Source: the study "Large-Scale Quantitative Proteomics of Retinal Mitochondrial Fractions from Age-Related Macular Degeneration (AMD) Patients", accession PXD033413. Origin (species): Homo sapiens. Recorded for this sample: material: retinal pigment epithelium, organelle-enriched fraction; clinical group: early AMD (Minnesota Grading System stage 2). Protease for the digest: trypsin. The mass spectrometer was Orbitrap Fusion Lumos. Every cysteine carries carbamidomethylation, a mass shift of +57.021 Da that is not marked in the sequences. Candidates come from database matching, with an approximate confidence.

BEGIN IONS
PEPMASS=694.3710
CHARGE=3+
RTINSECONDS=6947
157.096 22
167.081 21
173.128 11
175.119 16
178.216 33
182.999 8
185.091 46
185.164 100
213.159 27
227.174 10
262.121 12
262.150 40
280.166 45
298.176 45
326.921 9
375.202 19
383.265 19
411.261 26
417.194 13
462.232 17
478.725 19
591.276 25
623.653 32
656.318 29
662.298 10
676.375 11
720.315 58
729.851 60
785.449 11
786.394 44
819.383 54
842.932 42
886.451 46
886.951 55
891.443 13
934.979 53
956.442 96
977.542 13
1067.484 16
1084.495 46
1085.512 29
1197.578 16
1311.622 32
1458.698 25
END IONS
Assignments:
- 185.164: a2+
- 956.442: y8+
- 729.851: y12++
- 720.315: y6+
- 886.951: y15++ 13C
- 819.383: y7+
- 934.979: y16++
- 185.091: int PS
- 886.451: y15++
- 1084.495: y9+
- 280.166: int PSL-H2O
- 298.176: int PSL
- 786.394: y13++
- 842.932: y14++
- 262.150: y2+
- 1311.622: y11+
- 623.653: y16+++
- 656.318: y11++
- 213.159: b2+
- 411.261: int PSLL
- 1458.698: y12+
- 591.276: y5+
- 157.096: int PS-CO
- 167.081: int PS-H2O
- 375.202: int LFN
- 478.725: y8++
- 462.232: y4+
- 1197.578: y10+
- 1067.484: y9-NH3+
- 175.119: y1+
- 227.174: int LL
Suggested sequence: IVPSLLFNLQHVEEAESR, 0.99
Chemical formula: C93H149N25O29 | Calculated mass: 2080.0953 Da | Mass error: -2.0 ppm | Matched intensity: 86% | Backbone bonds with an ion: 15 of 17 | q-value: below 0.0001 | Organism: Homo sapiens | Neutral mass: 2080.091 Da | Residues the ladder does not order: I1-V2, A15-E16